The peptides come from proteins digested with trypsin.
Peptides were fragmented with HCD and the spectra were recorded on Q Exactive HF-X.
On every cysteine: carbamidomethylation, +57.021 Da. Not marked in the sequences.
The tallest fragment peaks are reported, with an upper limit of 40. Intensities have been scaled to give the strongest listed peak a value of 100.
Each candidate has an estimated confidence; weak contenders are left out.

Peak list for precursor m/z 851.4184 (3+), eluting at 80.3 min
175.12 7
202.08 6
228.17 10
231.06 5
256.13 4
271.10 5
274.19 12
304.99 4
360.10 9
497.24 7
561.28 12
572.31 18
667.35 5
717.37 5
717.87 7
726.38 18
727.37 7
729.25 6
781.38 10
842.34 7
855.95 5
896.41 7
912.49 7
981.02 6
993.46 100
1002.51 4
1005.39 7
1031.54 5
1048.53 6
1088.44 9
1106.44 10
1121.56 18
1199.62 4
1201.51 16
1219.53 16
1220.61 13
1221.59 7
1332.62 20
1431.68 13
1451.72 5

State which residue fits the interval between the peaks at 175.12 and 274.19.
The interval measures 99.07 and matches valine (V), residue mass 99.07.

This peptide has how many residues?
The peptide has 21 residues.

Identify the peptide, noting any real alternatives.
DDEMTHLYTLIVKPDNTYEVR
Posterior probability: 0.99

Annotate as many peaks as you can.
175.12 = y_1 +R, 274.19 = y_2 +V, 667.35 = y_5 +TYE, 781.38 = y_6 +N, 896.41 = y_7 +D, 993.46 = y_8 +P, 497.24 = y_8^2+, 1121.56 = y_9 +K, 561.28 = y_9^2+, 1220.61 = y_10 +V, 855.95 = y_14^2+, 912.49 = y_15^2+ +L, 981.02 = y_16^2+ +H, 1031.54 = y_17^2+ +T, 231.06 = b_2 +DD, 360.10 = b_3 +E, 729.25 = b_6 +MTH, 842.34 = b_7 +L, 1005.39 = b_8 +Y, 1106.44 = b_9 +T, 1219.53 = b_10 +L, 1332.62 = b_11 +I, 1431.68 = b_12 +V, 1088.44 = b_9-H2O, 1201.51 = b_10-H2O, 228.17 = VK internal

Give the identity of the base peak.
m/z 993.46 represents y_8, namely the last 8 residues (PDNTYEVR), charge 1+.

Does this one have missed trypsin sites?
No missed sites.

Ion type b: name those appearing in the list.
b2, b3, b6, b7, b8, b9, b10, b11 and b12.